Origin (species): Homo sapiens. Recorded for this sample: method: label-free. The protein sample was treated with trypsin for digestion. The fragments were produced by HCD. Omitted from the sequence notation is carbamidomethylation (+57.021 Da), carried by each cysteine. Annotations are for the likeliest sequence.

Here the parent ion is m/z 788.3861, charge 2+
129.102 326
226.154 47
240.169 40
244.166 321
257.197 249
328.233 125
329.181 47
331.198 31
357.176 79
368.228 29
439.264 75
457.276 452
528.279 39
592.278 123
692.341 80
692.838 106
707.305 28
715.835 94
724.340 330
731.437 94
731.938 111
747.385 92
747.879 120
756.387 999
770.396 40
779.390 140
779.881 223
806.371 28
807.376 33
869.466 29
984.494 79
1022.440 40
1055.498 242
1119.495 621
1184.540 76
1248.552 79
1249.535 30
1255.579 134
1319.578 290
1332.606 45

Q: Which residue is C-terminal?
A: Lysine, symbol K.

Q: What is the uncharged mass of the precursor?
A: Using (m/z − 1.00728) × 2, the mass is 1574.758 Da.

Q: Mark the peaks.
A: y1-H2O 129.10; y2-H2O 226.15; b2-NH3 240.17; y2 244.17; b2 257.20; b3 328.23; int(KAE) 329.18; y3 331.20; b4-H2O 439.26; b4 457.28; y5-CH4SO 528.28; y5 592.28; y13-CH4SO++ 692.34; y13-CH4SO++ 13C 692.84; y6 707.31; y13-NH3++ 715.84; y13++ 724.34; p-CH4SO++ 756.39; b7 770.40; p-H2O++ 779.39; p-NH3++ 779.88; y7 806.37; b8 869.47; b9 984.49; y9 1022.44; y10-CH4SO 1055.50; y10 1119.50; y11-CH4SO 1184.54; y11 1248.55; y12-CH4SO 1255.58; y12 1319.58; b12 1332.61

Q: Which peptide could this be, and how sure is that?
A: KKAEPSEVDM[Oxidation]NSPK
Probability: 99%
Alternatives: n/a

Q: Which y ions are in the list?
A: y2, y3, y5, y6, y7, y9, y10, y11, y12 and y13.

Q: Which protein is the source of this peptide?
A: Nucleolar RNA helicase 2 (DDX21, Q9NR30), residues 60 to 73.

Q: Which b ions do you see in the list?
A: b2, b3, b4, b7, b8, b9 and b12.

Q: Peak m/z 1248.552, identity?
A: Identity of m/z 1248.552: y11 - the last 11 residues (EPSEVDMNSPK), charge 1+.